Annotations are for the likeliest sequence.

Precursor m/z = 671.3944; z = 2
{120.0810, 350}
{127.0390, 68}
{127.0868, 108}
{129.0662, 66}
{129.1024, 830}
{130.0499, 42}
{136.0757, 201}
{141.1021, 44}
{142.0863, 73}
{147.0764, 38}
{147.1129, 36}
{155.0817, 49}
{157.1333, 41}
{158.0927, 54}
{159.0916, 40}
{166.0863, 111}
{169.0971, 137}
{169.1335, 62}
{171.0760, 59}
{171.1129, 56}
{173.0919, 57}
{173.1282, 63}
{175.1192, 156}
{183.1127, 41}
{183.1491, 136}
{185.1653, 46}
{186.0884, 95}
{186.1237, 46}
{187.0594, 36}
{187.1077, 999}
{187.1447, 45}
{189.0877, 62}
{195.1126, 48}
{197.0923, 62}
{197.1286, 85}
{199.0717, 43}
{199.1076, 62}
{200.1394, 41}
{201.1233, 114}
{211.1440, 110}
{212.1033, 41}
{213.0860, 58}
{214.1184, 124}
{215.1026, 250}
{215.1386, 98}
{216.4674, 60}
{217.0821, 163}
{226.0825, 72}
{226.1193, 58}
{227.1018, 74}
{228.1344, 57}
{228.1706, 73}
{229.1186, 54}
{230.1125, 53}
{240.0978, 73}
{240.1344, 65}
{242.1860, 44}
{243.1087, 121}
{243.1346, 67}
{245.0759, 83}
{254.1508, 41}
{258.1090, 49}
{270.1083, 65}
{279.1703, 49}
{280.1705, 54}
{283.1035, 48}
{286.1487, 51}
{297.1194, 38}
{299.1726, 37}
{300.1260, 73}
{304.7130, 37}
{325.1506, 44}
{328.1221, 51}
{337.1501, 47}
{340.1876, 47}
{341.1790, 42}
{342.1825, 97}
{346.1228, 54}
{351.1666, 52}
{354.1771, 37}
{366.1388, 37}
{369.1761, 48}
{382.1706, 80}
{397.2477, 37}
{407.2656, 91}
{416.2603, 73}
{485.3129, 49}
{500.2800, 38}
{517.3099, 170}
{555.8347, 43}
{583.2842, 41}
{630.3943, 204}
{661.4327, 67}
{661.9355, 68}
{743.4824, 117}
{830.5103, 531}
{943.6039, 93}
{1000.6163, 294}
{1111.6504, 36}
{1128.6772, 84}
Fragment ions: 175.1192 is y1 +R; 416.2603 is y4 +IGA; 517.3099 is y5 +T; 630.3943 is y6 +L; 743.4824 is y7 +L; 830.5103 is y8 +S; 943.6039 is y9 +I; 1000.6163 is y10 +G; 1128.6772 is y11 +Q; 214.1184 is b2 +VN; 342.1825 is b3 +Q; 158.0927 is y1-NH3; 286.1487 is y3-NH3; 500.2800 is y5-NH3; 1111.6504 is y11-NH3; 555.8347 is y11-H2O^2; 197.0923 is b2-NH3; 325.1506 is b3-NH3; 382.1706 is b4-NH3; 186.1237 is a2; 299.1726 is internal-QGI
Putative peptide: VNQGISLLTIGAR [confident, 99%]
Modifications: none
Calculated monoisotopic mass: 1340.7776 Da
Mass error: -2.5 ppm
Matched intensity: 25%
Cleavages seen: 9 of 12
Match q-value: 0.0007
Stretches of unproven order: V1-N2, I10-A12

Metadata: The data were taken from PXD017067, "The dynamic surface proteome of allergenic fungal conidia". Sample conditions: organism: Alternaria alternata; material: resting conidia. Digestion: trypsin. Analysis was carried out on Q Exactive.